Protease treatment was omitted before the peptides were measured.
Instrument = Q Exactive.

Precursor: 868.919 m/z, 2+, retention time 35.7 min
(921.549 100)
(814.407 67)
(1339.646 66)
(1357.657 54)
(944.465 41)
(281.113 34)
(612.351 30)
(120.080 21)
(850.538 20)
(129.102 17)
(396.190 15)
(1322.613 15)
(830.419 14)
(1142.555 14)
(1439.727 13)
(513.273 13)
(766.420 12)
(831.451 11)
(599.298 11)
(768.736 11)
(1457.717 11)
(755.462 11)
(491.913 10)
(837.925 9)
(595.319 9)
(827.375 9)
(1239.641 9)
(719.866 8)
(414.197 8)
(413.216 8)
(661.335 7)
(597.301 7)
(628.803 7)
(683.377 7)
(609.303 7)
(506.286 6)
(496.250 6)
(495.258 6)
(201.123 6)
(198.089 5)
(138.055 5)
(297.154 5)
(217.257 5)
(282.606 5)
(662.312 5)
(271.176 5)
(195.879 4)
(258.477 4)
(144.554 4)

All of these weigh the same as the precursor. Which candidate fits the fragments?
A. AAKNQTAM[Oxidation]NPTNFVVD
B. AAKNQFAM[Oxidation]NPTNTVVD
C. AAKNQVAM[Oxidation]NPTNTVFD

Option C. Per candidate, the matched b and y ions number 2 for A, 2 for B and 10 for C.

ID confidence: 99%
Annotated peaks: 1339.646 (b13-H2O+), 1357.657 (b13+), 944.465 (b9+), 281.113 (y2+), 612.351 (b6+), 120.080 (Imm-F), 830.419 (b8+), 1142.555 (b11+), 513.273 (b5+), 766.420 (b8-CH4SO+), 595.319 (b6-NH3+), 719.866 (b14-H2O++), 414.197 (int PTNT), 413.216 (int NQVA), 628.803 (b12++), 683.377 (b7+), 496.250 (b5-NH3+), 495.258 (b5-H2O+), 201.123 (int TV), 271.176 (b3+)